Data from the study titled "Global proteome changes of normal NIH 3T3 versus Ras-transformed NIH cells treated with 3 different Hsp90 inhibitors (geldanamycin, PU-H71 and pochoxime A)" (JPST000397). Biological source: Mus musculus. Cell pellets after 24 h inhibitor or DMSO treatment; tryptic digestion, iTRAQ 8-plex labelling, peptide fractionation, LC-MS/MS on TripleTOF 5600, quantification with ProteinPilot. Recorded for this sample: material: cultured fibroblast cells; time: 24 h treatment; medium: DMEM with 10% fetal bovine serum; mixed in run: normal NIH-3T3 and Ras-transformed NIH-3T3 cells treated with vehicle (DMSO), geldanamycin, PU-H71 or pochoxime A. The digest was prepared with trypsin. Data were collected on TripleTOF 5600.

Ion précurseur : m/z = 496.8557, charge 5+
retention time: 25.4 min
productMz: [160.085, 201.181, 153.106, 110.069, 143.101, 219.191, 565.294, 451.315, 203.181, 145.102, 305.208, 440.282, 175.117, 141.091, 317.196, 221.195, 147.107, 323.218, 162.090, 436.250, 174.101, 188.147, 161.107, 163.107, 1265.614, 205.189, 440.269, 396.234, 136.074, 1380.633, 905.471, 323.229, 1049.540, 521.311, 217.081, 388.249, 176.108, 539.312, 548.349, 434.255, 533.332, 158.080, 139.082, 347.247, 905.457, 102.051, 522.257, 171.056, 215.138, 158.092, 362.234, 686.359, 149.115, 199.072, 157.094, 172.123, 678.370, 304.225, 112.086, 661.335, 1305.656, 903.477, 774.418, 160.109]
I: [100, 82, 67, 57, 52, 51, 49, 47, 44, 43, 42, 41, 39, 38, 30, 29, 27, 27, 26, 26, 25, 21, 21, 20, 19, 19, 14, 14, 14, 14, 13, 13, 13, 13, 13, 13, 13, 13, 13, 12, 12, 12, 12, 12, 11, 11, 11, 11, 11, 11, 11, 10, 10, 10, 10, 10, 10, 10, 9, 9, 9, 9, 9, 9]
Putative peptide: [iTRAQ8plex]-M[Oxidation]K[iTRAQ8plex]DTDSEEEIREAFR, 0.90
Elemental formula: C90[13C]14H170N28[15N]2O37S
Theoretical neutral mass: 2479.2474 Da
Precursor error: -2.1 ppm
Share of listed intensity explained: 11%
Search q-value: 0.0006
Measured neutral mass: 2479.242 Da
Fragment matches: {"y1": 175.117, "y10": 1265.614, "y6 2+": 396.234, "y11": 1380.633, "y8": 1049.540, "y4": 522.257, "y1-NH3": 158.092, "y5": 678.370, "immonium R-NH3": 112.086, "y5-NH3": 661.335, "y7-NH3": 903.477, "y6-NH3": 774.418}